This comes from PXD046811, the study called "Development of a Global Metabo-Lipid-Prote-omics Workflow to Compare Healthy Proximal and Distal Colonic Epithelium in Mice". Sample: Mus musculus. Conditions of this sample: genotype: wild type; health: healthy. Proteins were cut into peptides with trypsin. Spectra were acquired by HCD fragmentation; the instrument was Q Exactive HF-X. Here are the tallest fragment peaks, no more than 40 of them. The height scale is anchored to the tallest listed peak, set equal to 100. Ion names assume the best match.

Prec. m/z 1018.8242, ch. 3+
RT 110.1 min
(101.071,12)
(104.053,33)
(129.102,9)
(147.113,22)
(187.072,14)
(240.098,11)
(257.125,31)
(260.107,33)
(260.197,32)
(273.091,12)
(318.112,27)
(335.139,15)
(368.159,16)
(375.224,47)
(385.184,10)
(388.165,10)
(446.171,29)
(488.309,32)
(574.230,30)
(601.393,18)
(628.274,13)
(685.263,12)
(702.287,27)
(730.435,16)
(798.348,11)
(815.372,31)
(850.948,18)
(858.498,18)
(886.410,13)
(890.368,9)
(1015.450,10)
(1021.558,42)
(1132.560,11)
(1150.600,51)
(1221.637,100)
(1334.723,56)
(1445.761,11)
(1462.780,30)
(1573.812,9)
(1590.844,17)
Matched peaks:
147.113 → y1
260.197 → y2
375.224 → y3
488.309 → y4
601.393 → y5
730.435 → y6
858.498 → y7
1021.558 → y8
1150.600 → y9
1221.637 → y10
1334.723 → y11
1462.780 → y12
1590.844 → y13
129.102 → y1-H2O
1445.761 → y12-NH3
1573.812 → y13-NH3
850.948 → y14-H2O²⁺
240.098 → b2-H2O
187.072 → int. DA
257.125 → int. QQ
260.107 → int. MQ
318.112 → int. DAM
385.184 → int. QQQ
388.165 → int. MQQ
446.171 → int. DAMQ
101.071 → imm(Q)
104.053 → imm(M)
Possible peptides:
1) EQEM(ox)TEVRDAMQQQLAEYQELLDIK	favoured
2) EQEMTEVRDAM(ox)QQQLAEYQELLDIK	outside chance
These differ only in where the modification sits.
Measured neutral mass: 3053.451 Da